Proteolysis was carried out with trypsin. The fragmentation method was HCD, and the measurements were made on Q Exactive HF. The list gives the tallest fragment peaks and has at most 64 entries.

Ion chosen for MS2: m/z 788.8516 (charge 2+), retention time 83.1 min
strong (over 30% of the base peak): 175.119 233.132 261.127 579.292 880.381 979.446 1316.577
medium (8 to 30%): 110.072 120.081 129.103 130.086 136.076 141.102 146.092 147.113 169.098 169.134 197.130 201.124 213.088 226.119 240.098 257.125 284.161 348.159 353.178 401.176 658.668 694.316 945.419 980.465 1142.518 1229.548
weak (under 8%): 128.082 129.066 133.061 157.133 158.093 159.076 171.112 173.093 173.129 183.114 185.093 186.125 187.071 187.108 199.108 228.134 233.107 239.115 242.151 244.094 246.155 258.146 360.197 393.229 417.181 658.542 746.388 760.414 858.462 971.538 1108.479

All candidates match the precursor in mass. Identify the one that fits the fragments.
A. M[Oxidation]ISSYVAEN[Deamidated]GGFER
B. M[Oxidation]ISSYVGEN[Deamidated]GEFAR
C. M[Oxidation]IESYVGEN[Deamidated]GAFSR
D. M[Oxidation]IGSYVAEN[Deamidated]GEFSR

Final answer: B, M[Oxidation]ISSYVGEN[Deamidated]GEFAR.

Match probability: 99%
Ions assigned: y1 +R at 175.119; y2 +A at 246.155; y3 +F at 393.229; y5 +GE at 579.292; y6 +N[Deamidated] at 694.316; y8 +GE at 880.381; y9 +V at 979.446; y10 +Y at 1142.518; y11 +S at 1229.548; y12 +S at 1316.577; b2 +M[Oxidation]I at 261.127; b3 +S at 348.159; y1-NH3 at 158.093; b2-CH4SO at 197.130; b3-CH4SO at 284.161; b4-H2O at 417.181; a2 at 233.132; int. GE-CO at 159.076; int. IS-CO at 173.129; int. IS-H2O at 183.114; int. GE at 187.071; int. IS at 201.124; imm F at 120.081; imm Y at 136.076